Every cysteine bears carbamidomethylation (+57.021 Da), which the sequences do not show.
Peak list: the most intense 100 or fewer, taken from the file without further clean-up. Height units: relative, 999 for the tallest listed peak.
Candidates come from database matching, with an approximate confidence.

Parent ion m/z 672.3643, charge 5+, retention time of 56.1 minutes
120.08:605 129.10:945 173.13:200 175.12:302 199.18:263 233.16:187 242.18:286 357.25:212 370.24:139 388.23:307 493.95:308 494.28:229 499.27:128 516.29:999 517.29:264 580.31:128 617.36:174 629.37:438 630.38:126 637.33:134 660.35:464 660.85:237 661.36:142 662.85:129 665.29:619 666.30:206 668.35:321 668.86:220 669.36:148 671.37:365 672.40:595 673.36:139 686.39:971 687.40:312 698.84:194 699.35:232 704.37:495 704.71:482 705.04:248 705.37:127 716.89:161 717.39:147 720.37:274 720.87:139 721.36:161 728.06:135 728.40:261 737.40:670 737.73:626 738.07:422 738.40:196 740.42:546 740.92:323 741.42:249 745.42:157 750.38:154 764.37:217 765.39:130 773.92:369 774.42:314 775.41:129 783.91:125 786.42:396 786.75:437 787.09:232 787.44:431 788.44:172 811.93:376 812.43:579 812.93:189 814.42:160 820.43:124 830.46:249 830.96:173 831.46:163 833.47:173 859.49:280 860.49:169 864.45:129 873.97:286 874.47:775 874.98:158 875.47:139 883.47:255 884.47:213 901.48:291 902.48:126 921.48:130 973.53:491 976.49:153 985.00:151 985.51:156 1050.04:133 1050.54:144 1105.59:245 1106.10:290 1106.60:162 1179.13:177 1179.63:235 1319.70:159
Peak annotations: 175.12: y1 +R; 388.23: y3 +NV; 516.29: y4 +Q; 629.37: y5 +L; 686.39: y6 +G; 787.44: y7 +T; 901.48: y8 +N; 242.18: b2 +LK; 370.24: b3 +Q; 704.37: b18+++; 1105.59: b19++ +V; 737.40: b19+++; 1179.13: b20++ +F; 786.42: b20+++; 499.27: y4-NH3; 883.47: y8-H2O; 884.47: y8-NH3; 233.16: b4-H2O++; 120.08: imm F; 517.29: y4 M+1; 630.38: y5 M+1; 687.40: y6 M+1; 704.71: b18+++ M+1; 705.04: b18+++ M+2; 737.73: b19+++ M+1; 738.07: b19+++ M+2; 738.40: b19+++ M+3; 786.75: b20+++ M+1; 787.09: b20+++ M+2; 788.44: y7 M+1; 902.48: y8 M+1; 1106.10: b19++ M+1; 1106.60: b19++ M+2; 1179.63: b20++ M+1
Candidate peptides:
#1 LKQLTPN[+0.9840]EIKELEHLHDAVFVNTGLQNVR isolated at M+1 [0.90]
Mods: deamidation on N7
Explained intensity: 42%
Bonds covered: 12 of 28
Protein: SWI/SNF global transcription activator complex subunit SWP82 (SWP82, P43554)
Location: 458-486
Observed mass: 3356.785 Da (M+1 peak)
Residues whose order the peaks leave open: L1-K2, L4-A18, N27-V28

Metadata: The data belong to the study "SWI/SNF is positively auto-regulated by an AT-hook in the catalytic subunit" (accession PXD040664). Taxon: Saccharomyces cerevisiae. Sample conditions: material: purified SWI/SNF complex bound to nucleosomes; treatment: BS3 crosslinking; dose: 115 uM BS3; time: 2 h crosslinking. Enzyme used for proteolysis: trypsin. Tandem mass spectra were obtained on LTQ Orbitrap Elite by means of HCD fragmentation.